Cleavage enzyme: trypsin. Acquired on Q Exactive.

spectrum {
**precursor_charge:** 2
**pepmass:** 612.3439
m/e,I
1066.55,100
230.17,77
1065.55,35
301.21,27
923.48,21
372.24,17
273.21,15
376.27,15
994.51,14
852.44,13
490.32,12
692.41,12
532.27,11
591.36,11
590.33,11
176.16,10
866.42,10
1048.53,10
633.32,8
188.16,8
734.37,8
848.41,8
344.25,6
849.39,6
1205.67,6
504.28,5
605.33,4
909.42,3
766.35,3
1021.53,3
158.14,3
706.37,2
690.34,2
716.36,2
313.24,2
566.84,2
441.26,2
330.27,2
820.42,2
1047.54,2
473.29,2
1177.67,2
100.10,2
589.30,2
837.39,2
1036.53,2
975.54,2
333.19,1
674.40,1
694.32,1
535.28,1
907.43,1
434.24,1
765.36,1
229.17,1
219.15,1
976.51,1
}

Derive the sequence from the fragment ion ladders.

The neutral mass of the precursor (m/z 612.3439, 2+) is 1222.673 Da.

From a start of water plus a proton (19.018), the y ions read from the C-terminal end:
y1 376.27: +357.25 = K(+229.16)
y2 490.32: +114.05 = N
y3 591.36: +101.04 = T
y4 692.41: +101.05 = T
y5 852.44: +160.03 = C(+57.02)
y6 923.48: +71.04 = A
Remainder from the last y ion to MH+: 300.20 = A with the terminal +229.16

b ions in order from the N-terminus, measured from a proton (1.007):
b1 301.21: +300.20 = A with the terminal +229.16
b2 372.24: +71.03 = A
b3 532.27: +160.03 = C(+57.02)
b4 633.32: +101.05 = T
b5 734.37: +101.05 = T
b6 848.41: +114.04 = N
MH+ - H2O - last b ion: 357.26 = K(+229.16)

Match = [TMT6plex]-AAC[Carbamidomethyl]TTNK[TMT6plex], mass (calc.) = 1222.675 Da.

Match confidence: 99%
What each peak is: whole tag (230.17), a1 (273.21), b1 (301.21), a2 (344.25), b2 (372.24), y1 (376.27), y2-NH3 (473.29), y2 (490.32), a3 (504.28), b3 (532.27), y3 (591.36), a4 (605.33), b4 (633.32), y4-H2O (674.40), y4 (692.41), a5 (706.37), b5-H2O (716.36), b5 (734.37), a6 (820.42), b6 (848.41), y5 (852.44), y6 (923.48)